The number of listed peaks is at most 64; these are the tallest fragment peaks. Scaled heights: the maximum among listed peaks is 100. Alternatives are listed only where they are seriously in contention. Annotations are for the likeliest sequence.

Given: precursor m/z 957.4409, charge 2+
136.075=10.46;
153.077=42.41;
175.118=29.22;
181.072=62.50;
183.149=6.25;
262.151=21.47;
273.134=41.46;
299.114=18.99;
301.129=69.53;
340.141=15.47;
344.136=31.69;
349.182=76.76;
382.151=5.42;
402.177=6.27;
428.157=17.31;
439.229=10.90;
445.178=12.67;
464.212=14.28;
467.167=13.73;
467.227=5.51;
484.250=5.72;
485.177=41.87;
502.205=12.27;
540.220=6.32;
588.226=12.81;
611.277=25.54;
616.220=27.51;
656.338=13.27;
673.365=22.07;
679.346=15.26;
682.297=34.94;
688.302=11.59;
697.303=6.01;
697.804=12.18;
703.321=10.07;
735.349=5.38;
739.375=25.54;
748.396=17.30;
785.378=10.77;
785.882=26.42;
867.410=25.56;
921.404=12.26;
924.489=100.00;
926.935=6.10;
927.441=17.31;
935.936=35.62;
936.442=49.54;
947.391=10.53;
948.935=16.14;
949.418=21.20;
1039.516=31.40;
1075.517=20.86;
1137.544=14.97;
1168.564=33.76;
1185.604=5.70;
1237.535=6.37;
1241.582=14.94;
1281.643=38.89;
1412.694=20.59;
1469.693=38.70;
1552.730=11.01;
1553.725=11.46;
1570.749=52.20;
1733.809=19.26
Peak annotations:
| m/z | ion |
|---|---|
| 136.075 | imm(Y) |
| 153.077 | a1 |
| 175.118 | y1 |
| 181.072 | b1 |
| 262.151 | y2 |
| 344.136 | b2 |
| 349.182 | y3 |
| 445.178 | b3 |
| 464.212 | y4 |
| 502.205 | b4 |
| 611.277 | y5 |
| 735.349 | y13++ |
| 739.375 | y6 |
| 785.882 | y14++ |
| 867.410 | y15++ |
| 924.489 | y8 |
| 948.935 | p-NH3++ |
| 1039.516 | y9 |
| 1168.564 | y10 |
| 1281.643 | y11 |
| 1412.694 | y12 |
| 1469.693 | y13 |
| 1552.730 | y14-H2O |
| 1553.725 | y14-NH3 |
| 1570.749 | y14 |
| 1733.809 | y15 |
Best hit: (+43.01)-HYTGMLEDGKKFDSSR, confident
PTMs: carbamylation on the N-terminus
Monoisotopic mass: 1912.8738 Da
Error: -3.4 ppm
Matched intensity: 54%
Bonds covered: 14 of 15
Precursor neutral mass: 1912.867 Da

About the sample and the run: Sample: Homo sapiens. Recorded for this sample: material: lung tissue; clinical group: lung squamous cell carcinoma tumor; method: label-free LC-MS/MS, Q Exactive, basic reversed-phase fractionation; fraction: bRPLC fraction 12. The technique used to fragment the peptides was HCD.